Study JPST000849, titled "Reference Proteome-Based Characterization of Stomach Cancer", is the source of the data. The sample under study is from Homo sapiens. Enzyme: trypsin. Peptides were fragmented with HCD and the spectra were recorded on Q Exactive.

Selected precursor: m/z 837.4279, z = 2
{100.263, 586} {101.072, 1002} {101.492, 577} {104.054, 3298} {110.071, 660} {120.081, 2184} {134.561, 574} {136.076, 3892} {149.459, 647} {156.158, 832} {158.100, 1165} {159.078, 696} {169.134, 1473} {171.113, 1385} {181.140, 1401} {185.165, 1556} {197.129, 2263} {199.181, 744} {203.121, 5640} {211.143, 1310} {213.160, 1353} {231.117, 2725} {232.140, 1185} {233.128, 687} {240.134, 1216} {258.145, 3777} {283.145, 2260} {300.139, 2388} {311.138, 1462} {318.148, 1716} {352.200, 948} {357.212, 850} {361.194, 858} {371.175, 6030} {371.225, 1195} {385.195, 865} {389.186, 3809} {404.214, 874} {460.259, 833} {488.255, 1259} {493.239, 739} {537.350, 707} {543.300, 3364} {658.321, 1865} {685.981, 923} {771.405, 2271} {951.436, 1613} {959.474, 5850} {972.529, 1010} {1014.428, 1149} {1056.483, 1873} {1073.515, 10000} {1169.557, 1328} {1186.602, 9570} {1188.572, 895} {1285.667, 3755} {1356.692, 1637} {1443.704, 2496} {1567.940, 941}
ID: MVSAVLNGMLDQSFR(+6.02) (prob. 0.99)
Elemental formula: C65[13C]6H118N20O22S2
Precursor mass error: +2.4 ppm
Matched intensity: 69%
Cleavages seen: 10 of 14
Protein match: DNA-dependent protein kinase catalytic subunit (PRKDC, P78527)
Protein positions: 1592-1606
Organism: Homo sapiens
Observed mass: 1672.841 Da
Order taken from the database: M1-V2, G8-M9, Q12-F14
Annotated peaks: {"1073.515": "y9", "1186.602": "y10", "371.175": "b4-H2O", "959.474": "y8", "203.121": "a2", "389.186": "b4", "258.145": "int VSA", "1285.667": "y11", "543.300": "y4", "104.054": "imm. M", "231.117": "b2", "300.139": "b3-H2O", "771.405": "y6", "120.081": "imm. F", "1056.483": "y9-NH3", "658.321": "y5", "318.148": "b3", "1356.692": "y12", "185.165": "int VL-CO", "181.140": "y1", "171.113": "int AV", "213.160": "int VL", "488.255": "b5", "240.134": "int VSA-H2O", "101.072": "imm. Q", "357.212": "int VSAV", "460.259": "a5", "159.078": "int SA"}